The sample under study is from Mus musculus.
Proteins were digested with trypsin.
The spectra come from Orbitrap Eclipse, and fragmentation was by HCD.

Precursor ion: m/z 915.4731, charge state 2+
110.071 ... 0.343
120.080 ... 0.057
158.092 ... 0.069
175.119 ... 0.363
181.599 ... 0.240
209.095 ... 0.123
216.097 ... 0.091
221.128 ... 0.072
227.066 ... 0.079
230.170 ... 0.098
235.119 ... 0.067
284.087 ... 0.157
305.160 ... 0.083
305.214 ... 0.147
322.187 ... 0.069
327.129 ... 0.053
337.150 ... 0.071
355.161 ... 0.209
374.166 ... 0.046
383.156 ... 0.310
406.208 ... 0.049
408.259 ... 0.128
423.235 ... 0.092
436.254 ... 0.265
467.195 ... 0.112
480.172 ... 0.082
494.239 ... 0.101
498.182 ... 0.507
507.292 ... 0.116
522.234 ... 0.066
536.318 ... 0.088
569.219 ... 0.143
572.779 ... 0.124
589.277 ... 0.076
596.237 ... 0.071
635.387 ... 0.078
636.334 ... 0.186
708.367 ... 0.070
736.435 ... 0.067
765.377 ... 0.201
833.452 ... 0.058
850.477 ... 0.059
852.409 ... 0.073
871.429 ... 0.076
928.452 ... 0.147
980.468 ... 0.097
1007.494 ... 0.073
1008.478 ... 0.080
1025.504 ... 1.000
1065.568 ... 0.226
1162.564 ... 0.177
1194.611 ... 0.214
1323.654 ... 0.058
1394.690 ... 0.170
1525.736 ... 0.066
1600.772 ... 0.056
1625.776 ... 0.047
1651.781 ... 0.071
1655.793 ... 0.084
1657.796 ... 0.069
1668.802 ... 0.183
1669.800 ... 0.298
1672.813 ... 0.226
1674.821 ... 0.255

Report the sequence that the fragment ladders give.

Precursor (2+) at m/z 915.4731: neutral mass 1828.932 Da.

Series: y; read from: C-terminus; start: water plus a proton (19.018):
y1 175.119: +156.101 = R
y2 322.187: +147.068 = F
y3 423.235: +101.048 = T
y4 536.318: +113.083 = L/I
y5 635.387: +99.069 = V
y6 736.435: +101.048 = T
y7 850.477: +114.042 = N
y9 1065.568: +215.091 = perhaps N + T, or Q + S (order unknown)
y10 1194.611: +129.043 = E
y11 1323.654: +129.043 = E
y12 1394.690: +71.036 = A
Whole peptide (MH+) minus the last y ion: 435.25 = M with the terminal +304.21

b ladder (N-terminus first), start = proton (1.007):
b1 436.254: +435.247 = M with the terminal +304.21
b2 507.292: +71.038 = A
b3 636.334: +129.042 = E
b4 765.377: +129.043 = E
b5 852.409: +87.032 = S
b6 980.468: +128.059 = Q

Calculated mass 1828.931 Da; matched peptide [TMTpro]-MAEESQNTVLTFR. The mass differences alone cannot distinguish L from I.

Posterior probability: 99%
Ions assigned:
  120.080 immonium F
  158.092 y1-NH3
  175.119 y1
  305.160 y2-NH3
  305.214 whole tag
  322.187 y2
  406.208 y3-NH3
  408.259 a1
  423.235 y3
  436.254 b1
  507.292 b2
  536.318 y4
  635.387 y5
  636.334 b3
  736.435 y6
  765.377 b4
  833.452 y7-NH3
  850.477 y7
  852.409 b5
  980.468 b6
  1065.568 y9
  1194.611 y10
  1323.654 y11
  1394.690 y12